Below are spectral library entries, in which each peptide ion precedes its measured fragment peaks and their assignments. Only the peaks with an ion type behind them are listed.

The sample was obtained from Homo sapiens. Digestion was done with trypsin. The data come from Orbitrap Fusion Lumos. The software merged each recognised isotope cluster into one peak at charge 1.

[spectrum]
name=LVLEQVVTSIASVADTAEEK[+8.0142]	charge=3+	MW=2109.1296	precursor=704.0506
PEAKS
159.113: 68 [int SV-CO]; 185.165: 231 [a2]; 187.108: 37 [int SV]; 213.160: 135 [b2]
413.212: 72 [y3]; 455.289: 43 [b4]; 484.250: 109 [y4]; 585.298: 103 [y5]
682.413: 290 [b6]; 700.325: 289 [y6]; 771.361: 999 [y7]; 781.485: 140 [b7]
870.431: 191 [y8]; 882.533: 77 [b8]; 951.552: 213 [b9-H2O]; 957.463: 881 [y9]
969.558: 161 [b9]; 1028.498: 793 [y10]; 1064.641: 113 [b10-H2O]; 1329.667: 66 [y13]
Conf.: 99%